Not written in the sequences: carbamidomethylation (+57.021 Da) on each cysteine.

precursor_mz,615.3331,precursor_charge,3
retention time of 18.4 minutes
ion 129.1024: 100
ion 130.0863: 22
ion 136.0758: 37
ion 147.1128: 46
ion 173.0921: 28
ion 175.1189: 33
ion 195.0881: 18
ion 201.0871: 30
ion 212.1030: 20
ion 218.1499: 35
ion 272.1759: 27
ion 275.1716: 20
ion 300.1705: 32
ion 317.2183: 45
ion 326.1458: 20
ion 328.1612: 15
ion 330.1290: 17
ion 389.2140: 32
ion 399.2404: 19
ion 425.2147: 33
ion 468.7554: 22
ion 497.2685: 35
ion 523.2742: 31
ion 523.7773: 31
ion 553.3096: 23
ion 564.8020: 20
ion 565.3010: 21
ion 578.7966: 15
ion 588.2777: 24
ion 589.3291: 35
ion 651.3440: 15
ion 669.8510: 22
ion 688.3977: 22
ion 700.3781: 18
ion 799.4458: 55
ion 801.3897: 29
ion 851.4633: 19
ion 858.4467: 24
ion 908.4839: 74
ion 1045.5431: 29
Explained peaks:
y1 +K 147.1128
y2 +A 218.1499
y3 +G 275.1716
y4 +N 389.2140
y6 +TV 589.3291
y7 +V 688.3977
y8 +Y 851.4633
y9 +G 908.4839
y10 +H 1045.5431
y10++ 523.2742
y16++ 858.4467
b5 553.3096
b6 +F 700.3781
b7 +V 799.4458
b8++ +H 468.7554
b9++ +G 497.2685
b10++ +Y 578.7966
y1-H2O 129.1024
y1-NH3 130.0863
b12-H2O++ 669.8510
HG internal 195.0881
PN internal 212.1030
PNN internal 326.1458
NNV internal 328.1612
PNNV internal 425.2147
imm. Y 136.0758
y10++ isotope 523.7773
Plausible peptides:
1. KPNNVFVHGYVTVNGAK - high
PTMs: none; Formula: C84H130N24O23; Calculated monoisotopic mass: 1842.9741 Da; Error: +1.8 ppm; Cleavages seen: 12 of 16; Protein's organism: Aliivibrio salmonicida

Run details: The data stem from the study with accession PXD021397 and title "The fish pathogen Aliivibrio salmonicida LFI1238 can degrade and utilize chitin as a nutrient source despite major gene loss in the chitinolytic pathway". In terms of species, the sample is from Aliivibrio salmonicida LFI1238. Sample conditions: strain: LFI1238; medium: minimal medium with 1% beta-chitin as sole carbon source; time: mid-exponential phase. The sample was digested using trypsin. Instrument = Q Exactive; fragmentation = HCD.